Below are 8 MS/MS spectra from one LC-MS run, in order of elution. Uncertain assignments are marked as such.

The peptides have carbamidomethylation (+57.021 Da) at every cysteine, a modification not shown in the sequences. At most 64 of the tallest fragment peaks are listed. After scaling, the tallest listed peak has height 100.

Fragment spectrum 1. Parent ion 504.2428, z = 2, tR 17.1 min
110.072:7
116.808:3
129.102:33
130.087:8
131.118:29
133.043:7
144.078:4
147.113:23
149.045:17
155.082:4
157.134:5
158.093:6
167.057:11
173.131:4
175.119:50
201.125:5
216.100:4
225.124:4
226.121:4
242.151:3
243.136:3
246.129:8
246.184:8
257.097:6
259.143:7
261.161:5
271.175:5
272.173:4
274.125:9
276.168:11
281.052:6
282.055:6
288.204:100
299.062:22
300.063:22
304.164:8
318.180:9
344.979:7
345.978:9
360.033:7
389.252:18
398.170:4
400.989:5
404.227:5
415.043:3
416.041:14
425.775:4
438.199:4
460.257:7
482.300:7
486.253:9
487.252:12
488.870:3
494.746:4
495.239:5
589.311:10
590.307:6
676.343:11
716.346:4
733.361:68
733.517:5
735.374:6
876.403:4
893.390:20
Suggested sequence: LCGSGQQTR via the M+1 peak, 99%
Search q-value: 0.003 | Neutral mass: 1006.471 Da (M+1 peak)
Assigned peaks:
C(cam) immonium 133.043
y1-17 158.093
y1 175.119
a2 246.129
y2-17 259.143
b2 274.125
y2 276.168
y3 404.227
y8-18^2 438.199
y5 589.311
y6 676.343
y7-17 716.346
y7 733.361
y8 893.390

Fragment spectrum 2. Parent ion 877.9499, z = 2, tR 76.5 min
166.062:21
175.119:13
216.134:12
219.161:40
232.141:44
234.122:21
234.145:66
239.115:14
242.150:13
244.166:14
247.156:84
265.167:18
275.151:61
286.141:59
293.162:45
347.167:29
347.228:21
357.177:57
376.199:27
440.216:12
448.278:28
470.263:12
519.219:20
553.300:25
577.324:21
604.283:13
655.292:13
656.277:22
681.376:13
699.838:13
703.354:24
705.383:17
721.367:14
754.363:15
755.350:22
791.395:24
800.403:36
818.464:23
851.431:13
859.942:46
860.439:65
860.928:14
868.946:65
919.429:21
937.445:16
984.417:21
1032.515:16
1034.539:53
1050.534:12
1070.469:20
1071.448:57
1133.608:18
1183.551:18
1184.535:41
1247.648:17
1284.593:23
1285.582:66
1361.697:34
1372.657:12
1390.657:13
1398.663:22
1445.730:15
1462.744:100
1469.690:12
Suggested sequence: [+42.0106]-LHTNNVSELQETISK, 85%
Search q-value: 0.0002 | Neutral mass: 1753.885 Da
Assigned peaks:
y2-18 216.134
y2 234.145
internal HT 239.115
internal LQ 242.150
a2 265.167
b2-18 275.151
b2 293.162
y3 347.228
b3-18 376.199
y4 448.278
y5 577.324
b5-18 604.283
b6-18 703.354
y6 705.383
b6 721.367
y14-18^2 791.395
y14^2 800.403
y7 818.464
p-18^2 868.946
b8-18 919.429
b8 937.445
b9-18 1032.515
y9 1034.539
b9 1050.534
y10 1133.608
y11 1247.648
y12 1361.697
b12-18 1390.657
y13-17 1445.730
y13 1462.744

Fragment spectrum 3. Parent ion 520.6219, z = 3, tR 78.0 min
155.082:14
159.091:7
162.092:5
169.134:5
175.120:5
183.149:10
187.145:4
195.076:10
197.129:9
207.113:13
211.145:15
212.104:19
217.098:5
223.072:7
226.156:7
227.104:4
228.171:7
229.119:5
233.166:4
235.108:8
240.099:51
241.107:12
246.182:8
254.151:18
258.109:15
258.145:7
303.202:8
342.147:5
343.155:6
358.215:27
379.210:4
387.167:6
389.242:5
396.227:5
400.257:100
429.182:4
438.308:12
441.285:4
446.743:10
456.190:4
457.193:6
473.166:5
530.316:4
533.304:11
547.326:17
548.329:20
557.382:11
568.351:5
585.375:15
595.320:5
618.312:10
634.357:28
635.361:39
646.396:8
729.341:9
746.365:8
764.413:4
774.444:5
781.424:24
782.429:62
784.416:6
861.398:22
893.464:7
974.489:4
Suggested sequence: KVPLFIDQNDLEK via the M+1 peak, 90%
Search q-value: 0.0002 | Neutral mass: 1558.844 Da (M+1 peak)
Assigned peaks:
b2-17 211.145
b2 228.171
y2-18 258.145
y3 389.242
b4 438.308
a5 557.382
b5-17 568.351
b5 585.375
y5 618.312
y6-17 729.341
y6 746.365
y7 861.398
y8 974.489

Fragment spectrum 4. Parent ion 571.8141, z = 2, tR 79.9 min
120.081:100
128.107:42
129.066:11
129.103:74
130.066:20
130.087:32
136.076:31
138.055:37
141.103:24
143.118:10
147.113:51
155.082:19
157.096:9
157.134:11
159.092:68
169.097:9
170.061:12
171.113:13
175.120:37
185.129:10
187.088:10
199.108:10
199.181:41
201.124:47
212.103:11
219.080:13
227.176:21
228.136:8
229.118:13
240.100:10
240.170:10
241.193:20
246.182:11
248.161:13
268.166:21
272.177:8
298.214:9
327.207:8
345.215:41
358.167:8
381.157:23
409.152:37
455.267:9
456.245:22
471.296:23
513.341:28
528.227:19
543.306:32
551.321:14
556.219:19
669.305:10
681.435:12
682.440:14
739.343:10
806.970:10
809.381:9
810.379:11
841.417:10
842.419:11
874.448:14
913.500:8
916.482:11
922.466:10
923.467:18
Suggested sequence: DLEALEPNLK via the M+1 peak, 35%
Neutral mass: 1141.614 Da (M+1 peak)
Assigned peaks:
y1-18 129.103
y1-17 130.087
y1 147.113
a2 201.124
b2 229.118
b3 358.167
y4 471.296
y8 913.500

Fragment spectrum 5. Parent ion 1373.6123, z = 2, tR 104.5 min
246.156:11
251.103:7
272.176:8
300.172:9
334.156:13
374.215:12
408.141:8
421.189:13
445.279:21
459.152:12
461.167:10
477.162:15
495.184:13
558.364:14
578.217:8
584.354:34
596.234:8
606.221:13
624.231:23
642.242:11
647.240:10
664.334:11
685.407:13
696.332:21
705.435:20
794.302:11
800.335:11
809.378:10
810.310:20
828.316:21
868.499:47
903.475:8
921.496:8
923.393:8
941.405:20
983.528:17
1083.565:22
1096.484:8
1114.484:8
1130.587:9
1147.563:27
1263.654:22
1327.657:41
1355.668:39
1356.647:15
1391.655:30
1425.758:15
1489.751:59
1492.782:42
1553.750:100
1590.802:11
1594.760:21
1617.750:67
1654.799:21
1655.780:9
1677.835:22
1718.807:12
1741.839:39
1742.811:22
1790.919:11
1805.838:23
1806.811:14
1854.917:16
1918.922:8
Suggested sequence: EDYSFWLSTPEPM[+15.9949]PM[+15.9949]AM[+15.9949]TPIQAR, 70%
Neutral mass: 2745.210 Da
Assigned peaks:
y2 246.156
y3 374.215
b3 408.141
internal SFW 421.189
b4-18 477.162
y5 584.354
b5-18 624.231
b5 642.242
y12-64^2 664.334
y6 685.407
y12^2 696.332
y14^2 809.378
b6-18 810.310
b6 828.316
y8 903.475
b7-18 923.393
b7 941.405
y10-64 1083.565
y10 1147.563
y12-64 1327.657
y12 1391.655
y14-64 1553.750
y14 1617.750
y15-64 1654.799
y15 1718.807
y16-64 1741.839
y16 1805.838
y17-64 1854.917
y17 1918.922

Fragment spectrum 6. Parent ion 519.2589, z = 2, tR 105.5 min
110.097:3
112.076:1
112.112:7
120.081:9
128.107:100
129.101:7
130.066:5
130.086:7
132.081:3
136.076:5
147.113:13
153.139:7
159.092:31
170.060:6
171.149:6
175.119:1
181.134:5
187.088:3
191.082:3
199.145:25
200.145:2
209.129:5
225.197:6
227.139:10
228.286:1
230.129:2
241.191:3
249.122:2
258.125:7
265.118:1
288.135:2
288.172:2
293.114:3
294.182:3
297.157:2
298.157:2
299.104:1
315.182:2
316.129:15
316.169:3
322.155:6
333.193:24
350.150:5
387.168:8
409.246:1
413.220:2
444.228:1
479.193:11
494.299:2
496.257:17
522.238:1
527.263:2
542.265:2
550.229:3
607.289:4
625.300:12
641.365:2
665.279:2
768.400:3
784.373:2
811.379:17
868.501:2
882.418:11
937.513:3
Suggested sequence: [+42.0106]-LAWEYWK, 90%
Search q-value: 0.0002 | Neutral mass: 1036.503 Da
Assigned peaks:
a1 128.107
y1-17 130.086
Y immonium 136.076
y1 147.113
W immonium 159.092
a2 199.145
b2-18 209.129
b2 227.139
internal AW-28 230.129
internal AW 258.125
internal EY-28 265.118
internal WE-28 288.135
internal EY 293.114
y2-18 315.182
internal WE 316.129
y2-17 316.169
internal YW-28 322.155
y2 333.193
internal YW 350.150
internal AWE 387.168
b3 413.220
internal WEY 479.193
y3 496.257
b4 542.265
internal AWEY 550.229
y4-18 607.289
y4 625.300
y5 811.379
y6 882.418

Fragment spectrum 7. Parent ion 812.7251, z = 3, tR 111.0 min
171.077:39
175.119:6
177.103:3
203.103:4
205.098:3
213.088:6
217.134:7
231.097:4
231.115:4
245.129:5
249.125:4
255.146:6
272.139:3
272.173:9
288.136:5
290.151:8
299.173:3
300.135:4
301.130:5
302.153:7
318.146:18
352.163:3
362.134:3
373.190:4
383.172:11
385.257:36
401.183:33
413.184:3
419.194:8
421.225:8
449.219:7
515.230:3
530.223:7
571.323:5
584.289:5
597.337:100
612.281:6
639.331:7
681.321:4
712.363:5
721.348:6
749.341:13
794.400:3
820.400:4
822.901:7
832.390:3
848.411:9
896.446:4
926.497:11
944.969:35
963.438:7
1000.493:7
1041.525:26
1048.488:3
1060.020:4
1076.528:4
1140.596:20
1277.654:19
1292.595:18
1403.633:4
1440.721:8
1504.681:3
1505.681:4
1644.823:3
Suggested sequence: [+42.0106]-AGFTEPFGFYHVDITDPDLPR, 85%
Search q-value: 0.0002 | Neutral mass: 2435.153 Da
Assigned peaks:
b2 171.077
y1 175.119
internal GF-28 177.103
internal TE-28 203.103
internal GF 205.098
internal DP 213.088
internal PF-28 217.134
internal TE 231.097
internal FT-18 231.115
internal PF 245.129
internal FT 249.125
y2-17 255.146
y2 272.173
a3 290.151
y5^2 299.173
b3-18 300.135
internal YH 301.130
internal PFG 302.153
b3 318.146
internal HVD 352.163
y3 385.257
b4-18 401.183
b4 419.194
internal PFGF 449.219
internal FGFY 515.230
b5-18 530.223
y5 597.337
internal PFGFY 612.281
y11^2 639.331
y6 712.363
internal PFGFYH 749.341
y13^2 794.400
y14^2 822.901
y15^2 896.446
y8 926.497
y16^2 944.969
y17-18^2 1000.493
y9 1041.525
y18^2 1060.020
y10 1140.596
y11 1277.654
y12 1440.721
y14 1644.823

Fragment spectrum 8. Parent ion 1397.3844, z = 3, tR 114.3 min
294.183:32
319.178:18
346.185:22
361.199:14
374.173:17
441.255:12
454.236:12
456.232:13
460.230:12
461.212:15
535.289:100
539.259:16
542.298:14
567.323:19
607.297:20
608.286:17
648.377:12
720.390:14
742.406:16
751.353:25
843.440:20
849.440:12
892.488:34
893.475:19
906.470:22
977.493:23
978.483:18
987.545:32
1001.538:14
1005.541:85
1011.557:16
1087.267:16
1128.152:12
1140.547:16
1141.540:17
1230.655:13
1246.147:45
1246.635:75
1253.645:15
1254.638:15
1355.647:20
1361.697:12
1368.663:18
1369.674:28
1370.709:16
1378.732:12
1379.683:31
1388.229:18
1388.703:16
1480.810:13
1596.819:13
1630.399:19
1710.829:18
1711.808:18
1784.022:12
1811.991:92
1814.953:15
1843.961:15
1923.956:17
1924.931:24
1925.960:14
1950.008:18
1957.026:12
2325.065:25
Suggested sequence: IPGGIEPNQVPQMVTITFNGAVNVDNIDLYEQIFNGNR via the M+3 peak, 50%; alternatively IPGGIEPNQVPQMVTITFN[+0.9840]GAVNVDNIDLYEQIFNGNR via the M+2 peak, 20%; alternatively IPGGIEPNQVPQMVTITFNGAVNVDN[+0.9840]IDLYEQIFNGNR via the M+2 peak, 10%; alternatively IPGGIEPNQVPQMVTITFNGAVN[+0.9840]VDNIDLYEQIFNGNR via the M+2 peak, 10%
Deamidation and a 13C precursor both add about 1 Da.
Neutral mass: 4189.131 Da (M+3 peak)
Assigned peaks, taking the likeliest candidate:
y3 346.185
internal IEPN 454.236
internal VPQM 456.232
y4 460.230
b6 567.323
y5 607.297
y6 720.390
b9 906.470
y8 977.493
b10-18 987.545
b10 1005.541
y9 1140.547
b12 1230.655
y10 1253.645
y10 isotope 1254.638
y24-17^2 1355.647
b13 1361.697
y11 1368.663
y11 isotope 1369.674
y14 1710.829
y16 1923.956

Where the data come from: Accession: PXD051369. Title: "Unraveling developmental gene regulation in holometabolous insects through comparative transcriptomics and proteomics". The specimen is from Bombyx mori. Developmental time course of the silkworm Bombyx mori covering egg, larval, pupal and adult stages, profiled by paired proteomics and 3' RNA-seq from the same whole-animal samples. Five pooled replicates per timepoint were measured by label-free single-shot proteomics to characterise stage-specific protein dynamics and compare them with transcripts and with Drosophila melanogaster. Recorded for this sample: material: whole animal; time: pupa, day 3 post-pupation; stage: pupa. enzyme=trypsin. The fragmentation method was HCD, and the measurements were made on Orbitrap Exploris 480.